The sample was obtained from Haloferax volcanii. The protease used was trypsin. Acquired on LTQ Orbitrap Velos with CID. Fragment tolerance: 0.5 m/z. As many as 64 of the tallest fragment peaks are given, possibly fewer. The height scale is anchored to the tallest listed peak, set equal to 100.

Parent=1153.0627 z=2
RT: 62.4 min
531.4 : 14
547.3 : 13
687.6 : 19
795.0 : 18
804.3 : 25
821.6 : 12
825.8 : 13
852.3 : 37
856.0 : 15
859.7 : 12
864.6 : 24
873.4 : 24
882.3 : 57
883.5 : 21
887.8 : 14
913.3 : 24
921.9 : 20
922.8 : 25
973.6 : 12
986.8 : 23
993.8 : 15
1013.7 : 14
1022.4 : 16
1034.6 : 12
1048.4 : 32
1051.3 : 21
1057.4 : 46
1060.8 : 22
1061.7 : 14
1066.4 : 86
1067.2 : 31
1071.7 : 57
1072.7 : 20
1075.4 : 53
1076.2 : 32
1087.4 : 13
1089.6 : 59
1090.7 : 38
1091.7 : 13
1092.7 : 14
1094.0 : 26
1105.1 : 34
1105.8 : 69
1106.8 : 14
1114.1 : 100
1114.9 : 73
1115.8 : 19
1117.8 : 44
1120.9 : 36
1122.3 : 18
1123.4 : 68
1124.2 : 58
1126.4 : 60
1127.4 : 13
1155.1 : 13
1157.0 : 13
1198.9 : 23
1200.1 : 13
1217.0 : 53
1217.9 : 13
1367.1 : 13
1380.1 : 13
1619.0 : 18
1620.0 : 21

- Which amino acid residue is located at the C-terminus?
  R (arginine).

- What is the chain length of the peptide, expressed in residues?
  21 residues long.

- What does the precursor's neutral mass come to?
  2304.111 Da, which is the difference m/z − 1.00728 multiplied by 2.

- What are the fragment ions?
  531.4 = y5, 687.6 = y6 +R, 873.4 = y8 +GE, 986.8 = y9 +L, 1217.0 = y11 +TE, 882.3 = y16^2, 1117.8 = y20^2, 1089.6 = b10, 1090.7 = b10 iso1, 1217.9 = y11 iso1

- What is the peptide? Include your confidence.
  ALNEDGRMSDTELGERVGLSR
Estimated confidence: confident

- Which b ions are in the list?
  b10.

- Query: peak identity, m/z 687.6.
  m/z 687.6 represents y6, namely the last 6 residues (RVGLSR), charge 1+.

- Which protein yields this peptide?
  Lrp/AsnC family transcriptional regulator (JK351_17830, A0A8T5C575), residues 35 to 55.

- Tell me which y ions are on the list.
  y5, y6, y8, y9, y11, y16 and y20.